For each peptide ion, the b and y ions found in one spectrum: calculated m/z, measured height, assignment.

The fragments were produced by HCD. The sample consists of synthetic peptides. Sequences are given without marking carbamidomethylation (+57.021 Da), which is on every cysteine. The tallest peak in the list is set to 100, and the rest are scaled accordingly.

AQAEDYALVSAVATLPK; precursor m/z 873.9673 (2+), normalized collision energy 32
147.113 (int. 8) y1
200.103 (int. 100) b2
244.166 (int. 66) y2
271.140 (int. 48) b3
357.250 (int. 17) y3
400.183 (int. 10) b4
458.297 (int. 14) y4
515.210 (int. 13) b5
529.334 (int. 26) y5
628.403 (int. 15) y6
678.273 (int. 8) b6
699.440 (int. 13) y7
749.310 (int. 12) b7
786.472 (int. 66) y8
862.394 (int. 9) b8
885.540 (int. 59) y9
961.463 (int. 3) b9
998.624 (int. 51) y10
1069.662 (int. 53) y11
1232.725 (int. 23) y12
1347.752 (int. 26) y13
1476.794 (int. 16) y14
1547.832 (int. 27) y15

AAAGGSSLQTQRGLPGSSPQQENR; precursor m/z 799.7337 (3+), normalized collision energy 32
143.081 (int. 51) b2
175.119 (int. 9) y1
214.119 (int. 11) b3
271.140 (int. 5) b4
289.162 (int. 10) y2
328.162 (int. 4) b5
386.191 (int. 12) y6++
415.194 (int. 3) b6
418.204 (int. 4) y3
429.707 (int. 2) y7++
546.263 (int. 6) y4
550.260 (int. 54) y10++
593.302 (int. 5) b13++
649.844 (int. 4) b14++
674.322 (int. 6) y5
713.363 (int. 7) y13++
771.374 (int. 38) y6
777.393 (int. 13) y14++
827.916 (int. 38) y15++
858.406 (int. 14) y7
891.946 (int. 42) y16++
945.438 (int. 8) y8
948.488 (int. 30) y17++
972.474 (int. 3) b11
992.004 (int. 50) y18++
1002.460 (int. 16) y9
1035.520 (int. 33) y19++
1064.031 (int. 47) y20++
1092.541 (int. 100) y21++
1099.513 (int. 94) y10
1128.060 (int. 64) y22++
1128.576 (int. 60) b12
1163.578 (int. 4) y23++
1269.618 (int. 4) y12
1298.681 (int. 18) b14

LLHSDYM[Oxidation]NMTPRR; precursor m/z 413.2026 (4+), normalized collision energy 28
175.119 (int. 27) y1
214.640 (int. 5) y3++
227.175 (int. 3) b2
265.164 (int. 9) y4++
283.650 (int. 6) b5++
307.818 (int. 2) y7+++
330.684 (int. 21) y5++
362.172 (int. 8) y8+++
364.234 (int. 10) b3
365.182 (int. 3) b6++
387.706 (int. 100) y6++
428.273 (int. 8) y3
438.700 (int. 2) b7++
451.266 (int. 2) b4
461.223 (int. 56) y7++
475.212 (int. 46) y11+++
512.906 (int. 28) y12+++
529.320 (int. 4) y4
542.755 (int. 16) y8++
566.293 (int. 38) b5
600.268 (int. 7) y9++
643.784 (int. 47) y10++
712.314 (int. 3) y11++
729.357 (int. 32) b6

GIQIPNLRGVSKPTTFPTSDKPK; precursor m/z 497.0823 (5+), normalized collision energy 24
147.113 (int. 2) y1
171.113 (int. 21) b2
244.166 (int. 4) y2
258.145 (int. 1) y7+++
299.171 (int. 16) b3
372.261 (int. 3) y3
386.714 (int. 24) y7++
412.255 (int. 2) b4
460.248 (int. 3) y8++
478.593 (int. 4) y13+++
487.287 (int. 3) y4
574.320 (int. 100) y5
609.822 (int. 4) y11++
658.365 (int. 4) y18+++
675.367 (int. 7) y6
690.716 (int. 73) y19+++
717.385 (int. 2) y13++
772.420 (int. 14) y7
919.488 (int. 2) y8